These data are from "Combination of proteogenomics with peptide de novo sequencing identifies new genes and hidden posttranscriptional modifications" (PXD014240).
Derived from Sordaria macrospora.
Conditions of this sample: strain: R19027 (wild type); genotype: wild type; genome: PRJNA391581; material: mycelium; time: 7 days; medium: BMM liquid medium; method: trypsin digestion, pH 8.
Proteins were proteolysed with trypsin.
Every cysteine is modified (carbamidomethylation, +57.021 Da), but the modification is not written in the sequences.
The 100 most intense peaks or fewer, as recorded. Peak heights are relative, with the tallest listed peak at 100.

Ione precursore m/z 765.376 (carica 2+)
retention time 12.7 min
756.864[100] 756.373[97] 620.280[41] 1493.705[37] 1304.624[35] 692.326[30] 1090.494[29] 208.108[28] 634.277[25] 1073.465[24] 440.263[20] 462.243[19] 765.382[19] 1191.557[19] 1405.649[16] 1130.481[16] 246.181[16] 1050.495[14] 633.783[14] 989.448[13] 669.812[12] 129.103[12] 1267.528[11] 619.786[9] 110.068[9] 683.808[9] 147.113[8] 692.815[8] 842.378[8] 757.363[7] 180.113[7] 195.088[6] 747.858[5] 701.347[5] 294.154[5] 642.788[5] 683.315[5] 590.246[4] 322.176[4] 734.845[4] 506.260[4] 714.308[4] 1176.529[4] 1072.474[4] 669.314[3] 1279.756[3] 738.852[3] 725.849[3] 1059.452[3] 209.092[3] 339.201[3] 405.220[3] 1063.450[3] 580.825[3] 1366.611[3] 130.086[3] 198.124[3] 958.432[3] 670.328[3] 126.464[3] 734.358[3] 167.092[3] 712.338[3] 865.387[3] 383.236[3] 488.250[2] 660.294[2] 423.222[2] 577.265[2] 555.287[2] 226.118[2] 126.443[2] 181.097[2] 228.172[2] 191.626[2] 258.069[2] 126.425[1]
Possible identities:
- QPLTTFQHDGHVK, carrying a sodium ion in place of a proton (+21.982 Da) at an undetermined site, 90%
Taxon: Sordaria macrospora; Observed mass: 1528.737 Da
Interpreted peaks:
147.113,y1+
246.181,y2+
383.236,y3+
440.263,y4+
577.265,y5+
842.378,y7+
989.448,y8+
1191.557,y10+
1304.624,y11+
701.347,y12++
226.118,b2+
339.201,b3+
1090.494,b9+
642.788,b11++
692.326,b12++
129.103,y1-H2O+
130.086,y1-NH3+
228.172,y2-H2O+
208.108,b2-H2O+
209.092,b2-NH3+
322.176,b3-NH3+
423.222,b4-NH3+
1072.474,b9-H2O+
1073.465,b9-NH3+
1130.481,b10-NH3+
1267.528,b11-NH3+
633.783,b11-H2O++
634.277,b11-NH3++
1366.611,b12-NH3+
683.315,b12-H2O++
683.808,b12-NH3++
198.124,a2+
756.373,parent-H2O++
756.864,parent-NH3++
167.092,GH-CO internal
195.088,GH internal
294.154,GHV internal
110.068,Imm-H
757.363,parent-NH3++ isotope